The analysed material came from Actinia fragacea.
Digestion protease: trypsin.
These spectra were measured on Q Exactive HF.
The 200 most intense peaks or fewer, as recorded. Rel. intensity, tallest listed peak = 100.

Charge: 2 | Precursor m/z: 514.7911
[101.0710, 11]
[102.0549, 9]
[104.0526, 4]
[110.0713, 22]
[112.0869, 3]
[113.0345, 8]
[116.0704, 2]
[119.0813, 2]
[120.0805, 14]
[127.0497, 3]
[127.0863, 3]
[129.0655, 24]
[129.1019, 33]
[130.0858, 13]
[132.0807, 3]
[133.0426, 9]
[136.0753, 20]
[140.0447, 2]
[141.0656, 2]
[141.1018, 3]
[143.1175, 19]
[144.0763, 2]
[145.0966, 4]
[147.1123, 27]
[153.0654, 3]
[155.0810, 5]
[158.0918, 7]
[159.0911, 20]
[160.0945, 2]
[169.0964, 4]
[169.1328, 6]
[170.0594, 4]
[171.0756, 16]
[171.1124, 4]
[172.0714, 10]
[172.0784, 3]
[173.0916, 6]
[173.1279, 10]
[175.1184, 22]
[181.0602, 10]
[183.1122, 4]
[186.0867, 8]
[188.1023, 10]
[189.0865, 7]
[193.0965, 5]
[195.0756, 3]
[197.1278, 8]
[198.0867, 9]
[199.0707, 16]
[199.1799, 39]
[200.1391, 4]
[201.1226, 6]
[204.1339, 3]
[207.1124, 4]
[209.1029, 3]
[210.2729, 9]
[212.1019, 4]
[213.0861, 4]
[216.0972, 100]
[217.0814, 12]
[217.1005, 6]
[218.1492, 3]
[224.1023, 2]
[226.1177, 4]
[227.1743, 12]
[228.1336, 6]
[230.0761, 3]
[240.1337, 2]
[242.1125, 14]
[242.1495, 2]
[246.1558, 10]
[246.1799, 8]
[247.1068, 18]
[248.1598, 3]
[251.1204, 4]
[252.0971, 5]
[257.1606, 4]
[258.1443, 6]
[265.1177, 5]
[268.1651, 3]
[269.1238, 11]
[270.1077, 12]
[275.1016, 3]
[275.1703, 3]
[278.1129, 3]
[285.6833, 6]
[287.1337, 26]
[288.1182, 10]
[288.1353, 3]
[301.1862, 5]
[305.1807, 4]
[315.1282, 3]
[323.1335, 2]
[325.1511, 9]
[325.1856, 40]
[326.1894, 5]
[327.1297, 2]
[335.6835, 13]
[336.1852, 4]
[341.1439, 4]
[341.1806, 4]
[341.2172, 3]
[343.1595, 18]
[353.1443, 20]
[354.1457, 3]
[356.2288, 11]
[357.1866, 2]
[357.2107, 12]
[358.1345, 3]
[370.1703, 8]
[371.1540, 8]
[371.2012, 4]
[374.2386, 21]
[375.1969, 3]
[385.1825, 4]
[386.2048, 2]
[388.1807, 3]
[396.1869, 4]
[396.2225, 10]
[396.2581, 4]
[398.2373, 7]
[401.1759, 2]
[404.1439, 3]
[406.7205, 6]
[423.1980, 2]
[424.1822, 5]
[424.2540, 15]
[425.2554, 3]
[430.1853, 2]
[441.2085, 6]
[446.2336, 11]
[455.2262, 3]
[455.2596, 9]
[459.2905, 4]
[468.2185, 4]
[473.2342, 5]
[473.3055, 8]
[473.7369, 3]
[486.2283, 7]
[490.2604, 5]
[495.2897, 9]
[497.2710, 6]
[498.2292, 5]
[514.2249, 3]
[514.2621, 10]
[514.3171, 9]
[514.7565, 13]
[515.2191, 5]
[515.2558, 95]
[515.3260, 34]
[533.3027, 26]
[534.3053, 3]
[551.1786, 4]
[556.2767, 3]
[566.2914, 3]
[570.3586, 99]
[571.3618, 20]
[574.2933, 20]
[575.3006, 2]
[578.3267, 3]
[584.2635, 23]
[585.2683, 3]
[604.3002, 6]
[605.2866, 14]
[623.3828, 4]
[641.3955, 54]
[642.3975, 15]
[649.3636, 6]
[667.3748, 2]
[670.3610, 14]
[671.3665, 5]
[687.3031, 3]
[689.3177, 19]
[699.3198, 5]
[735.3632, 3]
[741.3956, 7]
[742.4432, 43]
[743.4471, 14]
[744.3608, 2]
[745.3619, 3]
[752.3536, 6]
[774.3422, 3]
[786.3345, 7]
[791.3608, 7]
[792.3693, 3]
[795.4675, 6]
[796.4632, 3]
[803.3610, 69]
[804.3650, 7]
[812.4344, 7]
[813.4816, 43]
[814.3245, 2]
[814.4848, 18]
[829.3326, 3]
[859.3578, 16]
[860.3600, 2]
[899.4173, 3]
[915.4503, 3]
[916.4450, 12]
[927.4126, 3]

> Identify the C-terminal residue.
That is lysine (K).

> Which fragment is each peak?
y1 +K 147.1123, y2 +V 246.1799, y3 +Q 374.2386, y4 +V 473.3055, y5 +P 570.3586, y5^2 285.6833, y6 +A 641.3955, y7 +T 742.4432, y8 +A 813.4816, b2 +TN 216.0972, b3 +A 287.1337, b4 +T 388.1807, y1-18 129.1019, y1-17 130.0858, y3-18 356.2288, y3-17 357.2107, y8-18 795.4675, y8-18^2 398.2373, y9-18^2 455.2596, b2-18 198.0867, b2-17 199.0707, b3-18 269.1238, b3-17 270.1077, b4-18 370.1703, b4-17 371.1540, b5-18 441.2085, a2 188.1023, int(APV) 268.1651, int(PVQ) 325.1856, int(ATAP) 341.1806, int(APVQ) 396.2225, int(PVQV) 424.2540, immonium Q 101.0710, b2 M+1 217.1005, b3 M+1 288.1353, int(PVQ) M+1 326.1894, int(PVQV) M+1 425.2554, y5 M+1 571.3618, y6 M+1 642.3975, y7 M+1 743.4471, y8 M+1 814.4848

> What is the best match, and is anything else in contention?
TNATAPVQVK 0.99
Probable second peptide in the scan: LLNDQAEAR, 2+, precursor 515.27. Ions: y1 175.1184, b2 227.1743, y2 246.1558, b3 341.2172, y3 375.1969, y4 446.2336, y5 574.2933, y6 689.3177, y7 803.3610, y8 916.4450